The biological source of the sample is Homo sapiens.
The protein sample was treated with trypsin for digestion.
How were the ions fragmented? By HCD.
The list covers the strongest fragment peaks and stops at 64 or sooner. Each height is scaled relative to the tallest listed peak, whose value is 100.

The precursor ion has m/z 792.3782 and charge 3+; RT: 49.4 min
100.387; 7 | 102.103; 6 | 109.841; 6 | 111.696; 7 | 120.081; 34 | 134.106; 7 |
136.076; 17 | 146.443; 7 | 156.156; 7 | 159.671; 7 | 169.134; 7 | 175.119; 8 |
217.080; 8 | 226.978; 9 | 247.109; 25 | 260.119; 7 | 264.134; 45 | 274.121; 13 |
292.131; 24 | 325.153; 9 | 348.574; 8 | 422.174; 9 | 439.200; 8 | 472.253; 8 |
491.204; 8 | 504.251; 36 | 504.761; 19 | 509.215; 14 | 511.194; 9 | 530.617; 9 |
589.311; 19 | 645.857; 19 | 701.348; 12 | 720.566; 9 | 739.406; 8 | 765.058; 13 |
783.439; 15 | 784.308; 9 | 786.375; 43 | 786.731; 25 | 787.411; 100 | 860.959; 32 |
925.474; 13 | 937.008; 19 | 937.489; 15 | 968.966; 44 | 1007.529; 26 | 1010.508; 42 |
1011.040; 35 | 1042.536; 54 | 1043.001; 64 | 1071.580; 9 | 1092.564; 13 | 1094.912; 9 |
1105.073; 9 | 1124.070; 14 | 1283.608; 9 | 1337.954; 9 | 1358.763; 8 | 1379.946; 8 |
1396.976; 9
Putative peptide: QYFSEM[Oxidation]PWLAVPYTDEARR
How sure: highly likely
Error: +3.2 ppm
Protein: Nucleoredoxin (NXN, Q6DKJ4)
Location: 245-263
Organism: Homo sapiens
Neutral mass: 2374.113 Da
Assignments:
mz,ion
120.081,F immonium
136.076,Y immonium
175.119,y1
264.134,a2
274.121,b2-H2O
292.131,b2
422.174,b3-NH3
439.200,b3
504.251,y8++
589.311,y10++
784.308,b6-H2O
786.375,p-H2O+++
787.411,y13++
968.966,y16++